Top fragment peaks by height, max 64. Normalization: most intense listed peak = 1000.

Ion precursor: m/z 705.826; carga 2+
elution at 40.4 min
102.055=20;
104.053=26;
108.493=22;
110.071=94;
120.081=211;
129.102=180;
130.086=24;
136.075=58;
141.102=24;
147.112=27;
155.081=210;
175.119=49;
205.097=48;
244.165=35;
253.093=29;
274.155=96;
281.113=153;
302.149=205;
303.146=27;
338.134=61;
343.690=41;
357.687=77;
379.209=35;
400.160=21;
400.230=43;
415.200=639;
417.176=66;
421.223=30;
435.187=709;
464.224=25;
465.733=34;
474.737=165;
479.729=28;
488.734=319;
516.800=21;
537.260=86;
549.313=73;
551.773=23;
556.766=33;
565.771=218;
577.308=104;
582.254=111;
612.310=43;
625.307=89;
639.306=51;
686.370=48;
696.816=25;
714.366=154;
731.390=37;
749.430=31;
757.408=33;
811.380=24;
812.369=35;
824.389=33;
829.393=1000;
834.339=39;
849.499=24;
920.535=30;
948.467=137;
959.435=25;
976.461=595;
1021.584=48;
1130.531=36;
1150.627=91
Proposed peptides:
1. YRGSIHDFPGFD (0.99)
Elemental formula: C65H87N17O19
Bond coverage: 8 of 11
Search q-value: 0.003
Precursor neutral mass: 1409.637 Da
Specificity: one end was not made by the enzyme
Residues the ladder does not order: Y1-S4
Ions assigned: y2 281.11 | y3 338.13 | y4 435.19 | y5 582.25 | y7 834.34 | b4 464.22 | b5 577.31 | b6 714.37 | b6^2 357.69 | b7 829.39 | b7^2 415.20 | b8 976.46 | b8^2 488.73 | b9^2 537.26 | b10 1130.53 | b10^2 565.77 | b11^2 639.31 | y4-18 417.18 | b2-17 303.15 | b7-18 811.38 | b7-17 812.37 | b8-17 959.44 | b8-18^2 479.73 | b10-18^2 556.77 | a5 549.31 | a6 686.37 | a8 948.47 | parent-18^2 696.82 | internal-PG 155.08 | internal-GF 205.10 | internal-HD 253.09 | internal-FPG 302.15 | internal-HDF 400.16 | immonium H 110.07 | immonium F 120.08 | immonium Y 136.08

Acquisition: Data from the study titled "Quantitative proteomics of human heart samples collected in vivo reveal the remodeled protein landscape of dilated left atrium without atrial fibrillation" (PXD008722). The biological material was derived from Homo sapiens. Recorded for this sample: material: right atrium biopsy; clinical group: mitral valve regurgitation; fraction: 4. The digest was prepared with trypsin. The measurements used Q Exactive as the mass spectrometer and HCD for fragmentation.